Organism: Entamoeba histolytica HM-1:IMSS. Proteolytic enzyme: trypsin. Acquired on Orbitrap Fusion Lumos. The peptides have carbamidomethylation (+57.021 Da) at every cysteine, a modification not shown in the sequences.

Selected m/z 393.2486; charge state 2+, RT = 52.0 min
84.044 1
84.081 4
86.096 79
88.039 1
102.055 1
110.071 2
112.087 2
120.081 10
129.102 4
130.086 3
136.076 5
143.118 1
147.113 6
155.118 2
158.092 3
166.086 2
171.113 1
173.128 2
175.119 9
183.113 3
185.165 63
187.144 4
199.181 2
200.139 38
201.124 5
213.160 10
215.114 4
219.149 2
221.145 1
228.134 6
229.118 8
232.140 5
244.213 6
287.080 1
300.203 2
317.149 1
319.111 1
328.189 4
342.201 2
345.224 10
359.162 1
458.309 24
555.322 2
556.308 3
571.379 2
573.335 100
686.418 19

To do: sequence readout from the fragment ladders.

For the precursor at m/z 393.2486 in charge state 2+, the neutral mass is 784.483 Da.

The y ions, taken from the C-terminus, build up from water plus a proton (19.018):
y1 175.119: +156.101 = R
y2 232.140: +57.021 = G
y3 345.224: +113.084 = L/I
y4 458.309: +113.085 = L/I
y5 573.335: +115.026 = D
y6 686.418: +113.083 = L/I
Between the last y ion and the whole peptide (MH+): 99.07 = V

We read the b series from the N-terminus, starting from a proton (1.007):
b2 213.160: +212.153 = a gap consistent with L/I + V
b3 328.189: +115.029 = D

Peptide match VIDIIGR; calc. mass 784.481 Da. The ladders do not distinguish L from I.

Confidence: 99%
Assignments: {"573.335": "y_5", "86.096": "imm(L/I)", "185.165": "a_2", "458.309": "y_4", "686.418": "y_6", "345.224": "y_3", "213.160": "b_2", "175.119": "y_1", "229.118": "int ID", "232.140": "y_2", "201.124": "int ID-CO", "328.189": "b_3", "215.114": "y_2-NH3", "556.308": "y_5-NH3", "158.092": "y_1-NH3", "342.201": "int IDI", "555.322": "y_5-H2O", "112.087": "imm(R-NH3)", "143.118": "int IG-CO", "221.145": "y_4-NH3(2+)", "88.039": "imm(D)", "171.113": "int IG"}